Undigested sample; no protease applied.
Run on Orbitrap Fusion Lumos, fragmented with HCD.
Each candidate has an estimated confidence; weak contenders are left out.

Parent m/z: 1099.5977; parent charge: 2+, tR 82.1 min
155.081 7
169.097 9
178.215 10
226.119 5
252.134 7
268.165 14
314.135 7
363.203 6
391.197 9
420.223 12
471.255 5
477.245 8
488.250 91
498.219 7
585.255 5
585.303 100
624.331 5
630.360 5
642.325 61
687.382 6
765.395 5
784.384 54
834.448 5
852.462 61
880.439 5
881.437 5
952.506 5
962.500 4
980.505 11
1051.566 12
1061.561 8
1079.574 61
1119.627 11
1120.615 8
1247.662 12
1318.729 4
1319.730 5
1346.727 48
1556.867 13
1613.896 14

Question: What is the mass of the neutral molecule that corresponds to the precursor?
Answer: 2197.181 Da, calculated as (m/z − 1.00728) × 2.

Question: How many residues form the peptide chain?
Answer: It has 23 residues.

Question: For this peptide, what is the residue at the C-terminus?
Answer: F, that is, phenylalanine.

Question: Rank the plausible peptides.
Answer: KASPSPTDPVVPAVPIGPPPAGF, 99%

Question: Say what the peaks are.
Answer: 155.08: internal GP; 169.10: internal PA; 226.12: internal PAG; 252.13: internal GPP; 268.17: internal VPA; 314.14: internal PTD; 363.20: internal PPPA; 391.20: y4; 420.22: internal PPPAG; 471.26: b5; 488.25: y5; 498.22: internal PSPTD; 585.30: y6; 624.33: b13 2+; 642.33: y7; 784.38: b8; 852.46: y9; 881.44: b9; 952.51: a10; 962.50: b10-H2O; 980.51: b10; 1061.56: b11-H2O; 1079.57: b11; 1119.63: y12; 1247.66: b13; 1318.73: a14; 1319.73: a14 isotope; 1346.73: b14; 1556.87: b16; 1613.90: b17

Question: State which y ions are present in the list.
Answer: y4, y5, y6, y7, y9 and y12.